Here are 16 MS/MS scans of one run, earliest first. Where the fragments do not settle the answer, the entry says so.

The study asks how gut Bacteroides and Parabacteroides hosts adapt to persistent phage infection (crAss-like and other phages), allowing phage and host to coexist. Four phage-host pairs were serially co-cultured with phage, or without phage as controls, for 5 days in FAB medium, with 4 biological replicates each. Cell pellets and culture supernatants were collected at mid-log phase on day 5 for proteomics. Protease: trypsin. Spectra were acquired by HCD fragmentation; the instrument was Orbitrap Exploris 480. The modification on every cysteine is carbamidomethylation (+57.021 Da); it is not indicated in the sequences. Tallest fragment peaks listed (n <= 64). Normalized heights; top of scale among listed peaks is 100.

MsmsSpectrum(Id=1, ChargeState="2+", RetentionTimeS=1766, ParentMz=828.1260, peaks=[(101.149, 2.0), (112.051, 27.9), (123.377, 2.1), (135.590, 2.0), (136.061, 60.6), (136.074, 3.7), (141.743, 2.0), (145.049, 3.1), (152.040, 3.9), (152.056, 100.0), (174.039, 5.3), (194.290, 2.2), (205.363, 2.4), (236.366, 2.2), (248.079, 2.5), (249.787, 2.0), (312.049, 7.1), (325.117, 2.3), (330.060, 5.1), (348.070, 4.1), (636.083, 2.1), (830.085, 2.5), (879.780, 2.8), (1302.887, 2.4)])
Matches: none found

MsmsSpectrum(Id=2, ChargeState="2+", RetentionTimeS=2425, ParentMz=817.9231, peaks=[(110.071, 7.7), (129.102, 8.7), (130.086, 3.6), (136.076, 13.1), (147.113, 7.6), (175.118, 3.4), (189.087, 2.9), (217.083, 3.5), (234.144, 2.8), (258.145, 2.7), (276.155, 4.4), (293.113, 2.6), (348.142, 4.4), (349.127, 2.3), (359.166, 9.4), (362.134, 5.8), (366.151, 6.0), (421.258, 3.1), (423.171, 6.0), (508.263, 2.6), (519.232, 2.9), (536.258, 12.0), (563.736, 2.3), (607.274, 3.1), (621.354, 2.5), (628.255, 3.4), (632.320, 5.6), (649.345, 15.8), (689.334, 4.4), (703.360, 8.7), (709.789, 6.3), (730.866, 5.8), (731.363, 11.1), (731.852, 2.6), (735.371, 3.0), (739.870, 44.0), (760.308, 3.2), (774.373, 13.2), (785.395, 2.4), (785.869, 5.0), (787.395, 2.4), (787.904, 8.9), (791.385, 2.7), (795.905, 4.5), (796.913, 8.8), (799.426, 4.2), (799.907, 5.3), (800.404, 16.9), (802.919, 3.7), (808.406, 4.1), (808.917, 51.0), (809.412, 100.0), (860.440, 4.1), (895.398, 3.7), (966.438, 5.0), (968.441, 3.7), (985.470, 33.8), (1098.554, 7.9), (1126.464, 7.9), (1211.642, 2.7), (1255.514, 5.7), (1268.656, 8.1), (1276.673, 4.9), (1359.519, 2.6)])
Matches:
1. NNHGLLPNPQTNTSK (moderate, 80%)
Annotation: 110.071: Imm-H, 129.102: y1-H2O, 130.086: y1-NH3, 147.113: y1, 189.087: int. TS, 234.144: y2, 348.142: b3-H2O, 349.127: b3-NH3, 366.151: b3, 421.258: int. HGLL, 423.171: b4, 508.263: a5, 519.232: b5-NH3, 536.258: b5, 632.320: b6-NH3, 649.345: b6, 808.917: parent-H2O^2, 809.412: parent-NH3^2, 860.440: b8

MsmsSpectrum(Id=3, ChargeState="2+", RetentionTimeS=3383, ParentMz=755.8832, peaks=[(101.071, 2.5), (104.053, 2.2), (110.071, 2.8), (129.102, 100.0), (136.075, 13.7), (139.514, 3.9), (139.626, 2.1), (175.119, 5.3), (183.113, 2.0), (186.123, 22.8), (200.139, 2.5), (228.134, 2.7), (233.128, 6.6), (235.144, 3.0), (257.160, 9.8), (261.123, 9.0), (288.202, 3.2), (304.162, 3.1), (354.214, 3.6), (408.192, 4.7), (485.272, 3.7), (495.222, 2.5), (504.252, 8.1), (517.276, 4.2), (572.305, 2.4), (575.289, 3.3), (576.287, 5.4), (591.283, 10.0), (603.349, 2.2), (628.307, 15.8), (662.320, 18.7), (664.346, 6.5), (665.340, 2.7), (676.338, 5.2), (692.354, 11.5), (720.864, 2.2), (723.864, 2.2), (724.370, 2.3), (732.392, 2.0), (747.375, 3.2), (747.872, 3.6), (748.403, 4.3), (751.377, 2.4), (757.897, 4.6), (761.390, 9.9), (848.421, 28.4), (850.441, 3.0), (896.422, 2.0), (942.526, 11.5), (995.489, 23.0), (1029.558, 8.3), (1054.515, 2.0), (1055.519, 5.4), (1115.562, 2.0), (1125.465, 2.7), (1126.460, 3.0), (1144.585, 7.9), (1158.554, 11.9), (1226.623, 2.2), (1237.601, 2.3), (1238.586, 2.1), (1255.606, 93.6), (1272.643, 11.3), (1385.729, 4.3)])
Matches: no reliable match

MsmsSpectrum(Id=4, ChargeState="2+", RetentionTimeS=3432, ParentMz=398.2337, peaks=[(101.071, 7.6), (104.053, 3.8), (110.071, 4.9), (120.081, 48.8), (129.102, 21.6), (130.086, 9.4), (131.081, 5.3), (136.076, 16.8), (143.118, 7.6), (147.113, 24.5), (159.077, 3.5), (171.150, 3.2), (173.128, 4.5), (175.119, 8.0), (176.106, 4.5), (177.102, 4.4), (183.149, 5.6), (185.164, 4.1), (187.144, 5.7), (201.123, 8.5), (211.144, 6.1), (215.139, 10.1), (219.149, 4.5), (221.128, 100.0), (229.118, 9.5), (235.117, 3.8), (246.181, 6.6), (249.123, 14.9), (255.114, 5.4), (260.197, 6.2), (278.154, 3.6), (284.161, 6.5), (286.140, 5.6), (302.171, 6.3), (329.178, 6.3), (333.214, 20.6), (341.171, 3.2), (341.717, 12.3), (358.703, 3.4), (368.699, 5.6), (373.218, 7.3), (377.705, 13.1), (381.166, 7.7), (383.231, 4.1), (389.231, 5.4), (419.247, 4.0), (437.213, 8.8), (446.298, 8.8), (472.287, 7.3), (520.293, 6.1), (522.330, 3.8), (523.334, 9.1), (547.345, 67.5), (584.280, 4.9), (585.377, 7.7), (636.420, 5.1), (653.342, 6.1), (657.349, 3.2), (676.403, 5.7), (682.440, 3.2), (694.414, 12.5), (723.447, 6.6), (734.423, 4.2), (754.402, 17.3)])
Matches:
1. TFTISVK (strong, 95%)
Annotation: 120.081: Imm-F, 129.102: y1-H2O, 130.086: y1-NH3, 147.113: y1, 173.128: int. IS-CO, 201.123: int. IS, 215.139: y4-NH3^2, 221.128: a2, 246.181: y2, 249.123: b2, 284.161: int. TIS-H2O, 302.171: int. TIS, 333.214: y3, 389.231: parent-H2O^2, 446.298: y4, 547.345: y5, 676.403: y6-H2O, 694.414: y6

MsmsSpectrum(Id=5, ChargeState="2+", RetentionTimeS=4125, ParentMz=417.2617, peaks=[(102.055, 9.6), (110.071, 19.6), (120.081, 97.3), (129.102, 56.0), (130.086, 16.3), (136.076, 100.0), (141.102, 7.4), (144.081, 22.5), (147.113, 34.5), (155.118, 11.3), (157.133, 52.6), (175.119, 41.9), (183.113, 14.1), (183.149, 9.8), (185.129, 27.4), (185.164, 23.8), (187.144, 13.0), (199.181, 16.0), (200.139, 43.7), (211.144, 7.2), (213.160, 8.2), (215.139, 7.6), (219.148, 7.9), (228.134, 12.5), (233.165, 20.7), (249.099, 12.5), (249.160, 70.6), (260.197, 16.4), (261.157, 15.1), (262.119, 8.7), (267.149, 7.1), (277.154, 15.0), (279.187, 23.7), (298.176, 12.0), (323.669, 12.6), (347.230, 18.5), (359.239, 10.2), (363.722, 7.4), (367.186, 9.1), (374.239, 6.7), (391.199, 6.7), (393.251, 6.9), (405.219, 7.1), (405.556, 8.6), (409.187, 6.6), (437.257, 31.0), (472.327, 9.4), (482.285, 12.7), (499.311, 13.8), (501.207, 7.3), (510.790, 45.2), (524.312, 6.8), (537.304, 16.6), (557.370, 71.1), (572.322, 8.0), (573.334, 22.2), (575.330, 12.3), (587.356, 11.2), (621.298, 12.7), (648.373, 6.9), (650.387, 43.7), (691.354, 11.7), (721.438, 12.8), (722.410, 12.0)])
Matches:
1. YLPISIK (weak, 55%)
Annotation: 129.102: y1-H2O, 130.086: y1-NH3, 136.076: Imm-Y, 147.113: y1, 249.160: a2, 260.197: y2, 277.154: b2, 279.187: y5^2, 298.176: int. PIS, 347.230: y3, 557.370: y5

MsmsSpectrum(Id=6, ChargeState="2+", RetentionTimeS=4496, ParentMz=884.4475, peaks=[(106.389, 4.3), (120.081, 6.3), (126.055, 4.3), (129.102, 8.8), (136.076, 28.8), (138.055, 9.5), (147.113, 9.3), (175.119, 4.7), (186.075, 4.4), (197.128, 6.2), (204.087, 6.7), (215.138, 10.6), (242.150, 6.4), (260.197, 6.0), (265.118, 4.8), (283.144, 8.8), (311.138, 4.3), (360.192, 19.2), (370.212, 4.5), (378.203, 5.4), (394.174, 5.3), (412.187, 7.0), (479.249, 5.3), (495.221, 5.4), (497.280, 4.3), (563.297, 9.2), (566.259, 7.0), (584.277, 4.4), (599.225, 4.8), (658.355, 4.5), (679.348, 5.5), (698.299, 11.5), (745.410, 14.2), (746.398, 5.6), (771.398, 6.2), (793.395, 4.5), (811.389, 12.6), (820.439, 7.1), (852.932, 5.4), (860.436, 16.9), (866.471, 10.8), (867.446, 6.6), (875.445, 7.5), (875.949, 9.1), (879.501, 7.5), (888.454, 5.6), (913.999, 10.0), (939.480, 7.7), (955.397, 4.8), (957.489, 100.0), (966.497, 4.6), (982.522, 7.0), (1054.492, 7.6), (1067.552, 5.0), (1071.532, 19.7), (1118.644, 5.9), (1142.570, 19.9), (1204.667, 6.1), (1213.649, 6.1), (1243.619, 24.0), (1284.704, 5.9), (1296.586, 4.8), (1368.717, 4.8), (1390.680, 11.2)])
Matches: unassigned

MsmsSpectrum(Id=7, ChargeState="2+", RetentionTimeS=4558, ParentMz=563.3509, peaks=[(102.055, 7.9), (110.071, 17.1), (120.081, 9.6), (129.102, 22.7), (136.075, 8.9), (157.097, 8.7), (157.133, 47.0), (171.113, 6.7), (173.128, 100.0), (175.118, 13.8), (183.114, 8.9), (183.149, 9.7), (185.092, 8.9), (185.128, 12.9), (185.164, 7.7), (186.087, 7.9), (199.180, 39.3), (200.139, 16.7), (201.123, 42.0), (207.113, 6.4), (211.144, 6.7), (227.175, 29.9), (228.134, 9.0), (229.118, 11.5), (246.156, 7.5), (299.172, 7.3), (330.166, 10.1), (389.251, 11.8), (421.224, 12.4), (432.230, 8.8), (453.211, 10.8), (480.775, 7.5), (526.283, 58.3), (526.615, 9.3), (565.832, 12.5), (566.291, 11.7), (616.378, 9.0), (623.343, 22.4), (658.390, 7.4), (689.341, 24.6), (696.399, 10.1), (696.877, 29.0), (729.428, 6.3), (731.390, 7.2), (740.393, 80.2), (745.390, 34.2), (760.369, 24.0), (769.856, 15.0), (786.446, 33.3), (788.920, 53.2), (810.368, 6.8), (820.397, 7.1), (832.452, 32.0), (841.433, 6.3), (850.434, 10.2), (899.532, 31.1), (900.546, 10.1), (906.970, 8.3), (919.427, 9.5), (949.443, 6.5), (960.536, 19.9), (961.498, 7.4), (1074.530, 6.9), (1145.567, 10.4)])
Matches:
1. LLLGAGNLNLK (moderate, 75%)
Annotation: 129.102: y1-H2O, 199.180: a2, 227.175: b2, 658.390: y6, 729.428: y7, 786.446: y8, 899.532: y9
Likely also present: SLEVIANSLAGFNHSK [z=3] - 201.123: b2, 330.166: b3, 689.341: y6, 760.369: y7, 1074.530: y10, 1145.567: y11

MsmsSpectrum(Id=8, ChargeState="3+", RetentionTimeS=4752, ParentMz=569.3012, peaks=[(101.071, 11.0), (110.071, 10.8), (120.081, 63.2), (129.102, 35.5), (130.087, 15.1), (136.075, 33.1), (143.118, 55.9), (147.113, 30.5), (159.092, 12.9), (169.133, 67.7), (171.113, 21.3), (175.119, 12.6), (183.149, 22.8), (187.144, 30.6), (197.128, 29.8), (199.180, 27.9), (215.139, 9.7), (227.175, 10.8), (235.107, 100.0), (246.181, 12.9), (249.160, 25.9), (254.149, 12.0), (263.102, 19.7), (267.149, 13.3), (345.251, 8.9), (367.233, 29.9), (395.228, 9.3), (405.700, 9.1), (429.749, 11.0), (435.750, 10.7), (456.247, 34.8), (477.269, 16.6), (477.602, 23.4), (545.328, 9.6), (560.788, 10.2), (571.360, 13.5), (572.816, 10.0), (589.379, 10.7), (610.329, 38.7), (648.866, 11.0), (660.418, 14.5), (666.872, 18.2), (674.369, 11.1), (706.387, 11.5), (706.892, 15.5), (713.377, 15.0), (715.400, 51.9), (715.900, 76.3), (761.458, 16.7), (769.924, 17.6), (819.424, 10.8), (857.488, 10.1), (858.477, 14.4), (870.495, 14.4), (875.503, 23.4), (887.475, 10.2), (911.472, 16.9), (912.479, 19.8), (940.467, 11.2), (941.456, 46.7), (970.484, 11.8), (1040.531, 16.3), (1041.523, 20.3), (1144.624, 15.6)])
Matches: none found

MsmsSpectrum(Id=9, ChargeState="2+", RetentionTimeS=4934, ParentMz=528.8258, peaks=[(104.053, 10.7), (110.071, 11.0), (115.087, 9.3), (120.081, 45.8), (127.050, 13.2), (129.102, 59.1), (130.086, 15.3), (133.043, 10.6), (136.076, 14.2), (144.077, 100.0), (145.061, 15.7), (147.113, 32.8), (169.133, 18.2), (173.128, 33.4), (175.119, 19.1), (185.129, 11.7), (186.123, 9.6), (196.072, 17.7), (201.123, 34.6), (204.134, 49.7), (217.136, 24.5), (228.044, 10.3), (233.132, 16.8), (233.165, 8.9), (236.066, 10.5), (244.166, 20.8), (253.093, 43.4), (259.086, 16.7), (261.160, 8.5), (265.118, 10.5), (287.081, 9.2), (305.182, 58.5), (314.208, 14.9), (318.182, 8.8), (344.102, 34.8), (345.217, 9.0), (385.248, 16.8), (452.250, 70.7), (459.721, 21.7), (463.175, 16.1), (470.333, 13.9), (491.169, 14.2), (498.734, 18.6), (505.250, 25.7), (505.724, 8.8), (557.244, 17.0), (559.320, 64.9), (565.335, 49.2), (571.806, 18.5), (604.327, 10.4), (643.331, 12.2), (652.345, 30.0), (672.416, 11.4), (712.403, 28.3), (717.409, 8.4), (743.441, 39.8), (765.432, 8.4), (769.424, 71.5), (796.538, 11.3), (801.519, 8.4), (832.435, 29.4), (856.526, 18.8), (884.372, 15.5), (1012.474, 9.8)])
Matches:
1. SLIAIPSISR (weak, 40%)
2. SLIAIPSLSR (weak, 40%)
I/L variants: identical fragment masses.
Annotation, assuming the first: 173.128: a2, 175.119: y1, 201.123: b2, 314.208: b3, 385.248: b4, 559.320: y5, 743.441: y7, 856.526: y8
Likely also present: GTHFNPVDLVCAVR [z=3] - 557.244: b5, 604.327: y5, 717.409: y6, 832.435: y7

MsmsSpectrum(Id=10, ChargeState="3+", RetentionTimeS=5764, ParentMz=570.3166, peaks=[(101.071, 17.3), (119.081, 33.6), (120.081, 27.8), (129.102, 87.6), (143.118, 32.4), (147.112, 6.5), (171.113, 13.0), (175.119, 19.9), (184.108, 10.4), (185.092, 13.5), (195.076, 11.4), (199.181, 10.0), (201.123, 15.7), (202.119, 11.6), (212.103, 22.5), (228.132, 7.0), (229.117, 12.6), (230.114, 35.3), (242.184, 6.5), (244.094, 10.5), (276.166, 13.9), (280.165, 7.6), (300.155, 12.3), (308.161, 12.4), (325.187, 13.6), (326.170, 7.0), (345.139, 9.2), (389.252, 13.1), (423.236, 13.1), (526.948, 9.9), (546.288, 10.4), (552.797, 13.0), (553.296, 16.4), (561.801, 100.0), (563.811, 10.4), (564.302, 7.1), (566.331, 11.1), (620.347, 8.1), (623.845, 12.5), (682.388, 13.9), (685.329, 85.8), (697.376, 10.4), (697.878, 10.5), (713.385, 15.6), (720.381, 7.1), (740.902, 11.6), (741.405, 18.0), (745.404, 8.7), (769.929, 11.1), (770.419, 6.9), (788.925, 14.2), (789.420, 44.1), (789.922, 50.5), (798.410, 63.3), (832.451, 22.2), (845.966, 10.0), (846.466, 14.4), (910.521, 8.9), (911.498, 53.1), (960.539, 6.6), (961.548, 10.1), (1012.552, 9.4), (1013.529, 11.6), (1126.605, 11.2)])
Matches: none found
Several fragments fit a peptide of similar m/z: QTIIDFFTR [z=2] - 175.119: y1, 230.114: b2, 276.166: y2, 423.236: y3, 685.329: y5, 798.410: y6, 911.498: y7, 1012.552: y8

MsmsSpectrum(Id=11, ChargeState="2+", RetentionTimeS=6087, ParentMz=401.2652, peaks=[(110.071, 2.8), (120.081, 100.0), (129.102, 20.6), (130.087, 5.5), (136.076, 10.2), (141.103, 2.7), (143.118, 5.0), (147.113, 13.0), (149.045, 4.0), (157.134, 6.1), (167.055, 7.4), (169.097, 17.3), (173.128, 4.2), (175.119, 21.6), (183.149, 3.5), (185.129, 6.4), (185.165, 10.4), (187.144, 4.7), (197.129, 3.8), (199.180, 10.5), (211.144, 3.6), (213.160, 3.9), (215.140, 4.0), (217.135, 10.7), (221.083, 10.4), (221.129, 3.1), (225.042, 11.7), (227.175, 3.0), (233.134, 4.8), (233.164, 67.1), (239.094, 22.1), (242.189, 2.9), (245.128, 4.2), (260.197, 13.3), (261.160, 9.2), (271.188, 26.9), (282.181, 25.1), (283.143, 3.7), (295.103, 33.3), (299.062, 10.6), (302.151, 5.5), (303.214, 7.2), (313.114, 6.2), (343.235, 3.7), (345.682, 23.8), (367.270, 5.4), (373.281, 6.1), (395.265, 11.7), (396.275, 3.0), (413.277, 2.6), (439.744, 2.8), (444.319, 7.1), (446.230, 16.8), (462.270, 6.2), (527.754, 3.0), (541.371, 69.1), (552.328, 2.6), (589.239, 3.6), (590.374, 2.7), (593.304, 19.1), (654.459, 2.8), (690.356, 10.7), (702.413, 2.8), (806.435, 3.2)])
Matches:
1. FLPAILK (strong, 95%)
Annotation: 120.081: Imm-F, 129.102: y1-H2O, 130.087: y1-NH3, 141.103: int. PA-CO, 147.113: y1, 157.134: int. AI-CO, 169.097: int. PA, 183.149: int. LP-CO, 185.129: int. AI, 199.180: int. IL-CO, 211.144: int. LP, 227.175: int. IL, 233.164: a2, 242.189: y2-H2O, 260.197: y2, 261.160: b2, 271.188: y5^2, 282.181: int. LPA, 373.281: y3, 395.265: int. LPAI, 444.319: y4, 541.371: y5, 654.459: y6

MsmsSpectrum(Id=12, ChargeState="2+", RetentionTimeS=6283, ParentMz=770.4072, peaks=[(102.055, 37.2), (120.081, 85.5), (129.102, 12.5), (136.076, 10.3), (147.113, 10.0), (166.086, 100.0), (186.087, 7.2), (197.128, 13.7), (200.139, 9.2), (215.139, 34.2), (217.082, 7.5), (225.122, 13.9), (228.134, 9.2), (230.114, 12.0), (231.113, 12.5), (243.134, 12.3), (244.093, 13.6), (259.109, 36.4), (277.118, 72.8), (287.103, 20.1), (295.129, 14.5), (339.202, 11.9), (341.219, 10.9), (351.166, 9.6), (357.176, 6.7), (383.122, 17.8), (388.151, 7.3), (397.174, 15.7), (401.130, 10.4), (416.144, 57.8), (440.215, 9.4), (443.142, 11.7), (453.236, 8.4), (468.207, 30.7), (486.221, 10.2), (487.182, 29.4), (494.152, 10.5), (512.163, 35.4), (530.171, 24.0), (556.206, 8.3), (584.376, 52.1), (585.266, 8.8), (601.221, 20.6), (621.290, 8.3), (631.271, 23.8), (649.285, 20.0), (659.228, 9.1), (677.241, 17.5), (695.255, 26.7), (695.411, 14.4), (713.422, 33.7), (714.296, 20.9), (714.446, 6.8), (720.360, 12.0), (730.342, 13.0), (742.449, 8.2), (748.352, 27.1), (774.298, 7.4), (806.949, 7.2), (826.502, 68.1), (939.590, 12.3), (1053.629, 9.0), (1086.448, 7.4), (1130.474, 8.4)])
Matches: no confident match

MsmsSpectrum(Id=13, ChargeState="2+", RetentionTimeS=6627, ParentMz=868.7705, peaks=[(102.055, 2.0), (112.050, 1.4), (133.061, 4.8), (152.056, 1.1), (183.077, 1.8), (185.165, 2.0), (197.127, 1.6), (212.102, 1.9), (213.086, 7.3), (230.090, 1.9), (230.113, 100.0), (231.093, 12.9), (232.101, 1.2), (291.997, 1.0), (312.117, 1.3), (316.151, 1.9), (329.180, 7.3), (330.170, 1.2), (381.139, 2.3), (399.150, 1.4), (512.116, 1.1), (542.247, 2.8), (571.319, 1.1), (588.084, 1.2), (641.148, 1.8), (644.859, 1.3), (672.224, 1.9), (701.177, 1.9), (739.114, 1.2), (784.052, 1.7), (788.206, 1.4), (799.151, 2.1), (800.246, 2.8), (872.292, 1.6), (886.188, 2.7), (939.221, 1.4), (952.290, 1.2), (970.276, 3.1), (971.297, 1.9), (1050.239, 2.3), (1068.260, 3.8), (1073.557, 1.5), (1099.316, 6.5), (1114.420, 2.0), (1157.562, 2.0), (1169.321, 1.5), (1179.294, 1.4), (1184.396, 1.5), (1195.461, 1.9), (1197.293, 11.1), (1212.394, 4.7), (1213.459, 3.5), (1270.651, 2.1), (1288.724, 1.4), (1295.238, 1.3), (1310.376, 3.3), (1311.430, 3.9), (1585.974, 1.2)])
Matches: no peptide assigned

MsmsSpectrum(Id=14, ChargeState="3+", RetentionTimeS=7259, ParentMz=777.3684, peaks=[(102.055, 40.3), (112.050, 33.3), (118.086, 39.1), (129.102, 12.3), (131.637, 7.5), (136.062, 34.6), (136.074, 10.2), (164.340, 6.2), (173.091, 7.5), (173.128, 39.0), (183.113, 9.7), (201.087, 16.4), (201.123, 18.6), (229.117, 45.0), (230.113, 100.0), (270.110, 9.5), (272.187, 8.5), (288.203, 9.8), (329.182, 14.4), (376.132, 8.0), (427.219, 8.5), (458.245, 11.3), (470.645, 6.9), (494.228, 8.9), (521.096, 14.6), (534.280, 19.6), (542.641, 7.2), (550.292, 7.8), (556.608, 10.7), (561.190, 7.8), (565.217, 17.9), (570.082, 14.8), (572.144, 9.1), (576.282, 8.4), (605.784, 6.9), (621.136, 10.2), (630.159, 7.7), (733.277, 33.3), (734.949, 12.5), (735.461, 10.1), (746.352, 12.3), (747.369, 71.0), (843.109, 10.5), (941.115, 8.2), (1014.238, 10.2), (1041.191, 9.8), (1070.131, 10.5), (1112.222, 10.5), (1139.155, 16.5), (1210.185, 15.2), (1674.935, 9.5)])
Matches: no reliable match

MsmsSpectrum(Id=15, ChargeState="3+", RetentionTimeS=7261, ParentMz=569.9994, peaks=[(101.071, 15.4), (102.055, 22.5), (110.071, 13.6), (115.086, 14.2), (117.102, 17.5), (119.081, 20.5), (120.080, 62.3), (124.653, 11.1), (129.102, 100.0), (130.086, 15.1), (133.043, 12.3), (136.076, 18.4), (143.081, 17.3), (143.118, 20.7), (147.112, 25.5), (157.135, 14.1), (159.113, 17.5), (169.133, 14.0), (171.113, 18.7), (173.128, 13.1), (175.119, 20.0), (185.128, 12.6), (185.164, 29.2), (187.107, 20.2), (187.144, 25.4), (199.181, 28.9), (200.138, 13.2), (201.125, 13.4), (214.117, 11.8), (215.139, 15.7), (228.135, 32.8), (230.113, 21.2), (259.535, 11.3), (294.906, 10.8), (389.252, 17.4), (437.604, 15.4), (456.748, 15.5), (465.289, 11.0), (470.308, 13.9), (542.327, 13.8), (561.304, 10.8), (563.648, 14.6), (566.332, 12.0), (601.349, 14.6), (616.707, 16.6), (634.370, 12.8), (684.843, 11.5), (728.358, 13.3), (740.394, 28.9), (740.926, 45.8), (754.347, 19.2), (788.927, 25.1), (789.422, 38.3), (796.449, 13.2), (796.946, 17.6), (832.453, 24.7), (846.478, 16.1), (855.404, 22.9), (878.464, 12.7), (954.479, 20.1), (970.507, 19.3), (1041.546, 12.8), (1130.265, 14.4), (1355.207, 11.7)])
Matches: unidentified

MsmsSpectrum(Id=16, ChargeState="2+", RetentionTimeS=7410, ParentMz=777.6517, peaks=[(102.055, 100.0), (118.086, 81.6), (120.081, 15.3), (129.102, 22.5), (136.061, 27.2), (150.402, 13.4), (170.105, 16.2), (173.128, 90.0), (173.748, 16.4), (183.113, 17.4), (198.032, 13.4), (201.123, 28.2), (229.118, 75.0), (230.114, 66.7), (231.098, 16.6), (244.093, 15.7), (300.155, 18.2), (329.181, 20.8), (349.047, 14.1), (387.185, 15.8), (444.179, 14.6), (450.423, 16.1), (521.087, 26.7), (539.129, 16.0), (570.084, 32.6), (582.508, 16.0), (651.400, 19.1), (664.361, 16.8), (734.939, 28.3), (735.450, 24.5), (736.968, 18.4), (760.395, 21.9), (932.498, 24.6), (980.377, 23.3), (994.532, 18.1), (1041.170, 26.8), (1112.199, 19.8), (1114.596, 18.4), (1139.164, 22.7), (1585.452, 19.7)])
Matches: no confident match